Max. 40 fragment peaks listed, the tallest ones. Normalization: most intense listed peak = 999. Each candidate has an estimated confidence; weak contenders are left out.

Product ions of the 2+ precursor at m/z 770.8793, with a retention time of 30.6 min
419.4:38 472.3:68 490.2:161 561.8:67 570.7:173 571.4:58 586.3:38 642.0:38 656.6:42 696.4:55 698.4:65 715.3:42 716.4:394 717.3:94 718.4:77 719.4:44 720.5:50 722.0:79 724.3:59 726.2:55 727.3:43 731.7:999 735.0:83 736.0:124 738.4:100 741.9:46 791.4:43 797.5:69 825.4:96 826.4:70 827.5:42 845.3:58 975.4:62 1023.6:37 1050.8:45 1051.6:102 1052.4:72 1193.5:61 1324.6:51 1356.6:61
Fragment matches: 419.4 (y3) | 490.2 (y4) | 716.4 (y6) | 845.3 (y7) | 570.7 (y9++) | 696.4 (b6) | 825.4 (b7) | 1051.6 (b9) | 1193.5 (b11) | 1356.6 (b12) | 472.3 (y4-H2O) | 698.4 (y6-H2O) | 1324.6 (y11-H2O) | 1023.6 (a9) | 717.3 (y6 M+1)
Rank 1: VVSDR[Label:13C(6)15N(4)]EEPEAAYR[Label:13C(6)15N(4)] (firm)
PTMs: a heavy SILAC label on R5 and a heavy SILAC label on R13
Elemental formula: C52[13C]12H101N11[15N]8O24
Bond coverage: 7 of 12
Protein: Chondroitin sulfate proteoglycan 4 (CSPG4, Q6UVK1)
Residues: 1968-1980
Precursor neutral mass: 1539.744 Da

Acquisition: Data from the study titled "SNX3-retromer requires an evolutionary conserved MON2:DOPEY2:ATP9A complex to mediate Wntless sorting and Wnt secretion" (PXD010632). The specimen is from Homo sapiens. The study identifies interaction partners of the retromer-associated sorting nexin SNX3 in human cells to understand how SNX3-retromer sorts the Wnt chaperone Wntless. GFP, GFP-SNX3 and GFP-SNX12 expressing RPE-1 cells were SILAC-labelled, immunoisolated with GFP traps, pooled and analysed together in one multiplexed LC-MS/MS dataset. SILAC-labelled (light/medium/heavy) RPE-1 cells lysed in NP40 buffer; GFP nanotrap immunoisolation; pooled beads eluted in LDS buffer; SDS-PAGE separation; LC-MS/MS on LTQ Orbitrap Velos. Protease: trypsin. Note that the data were acquired on LTQ Orbitrap Velos with CID fragmentation. Fragment m/z values are accurate only to about 0.5.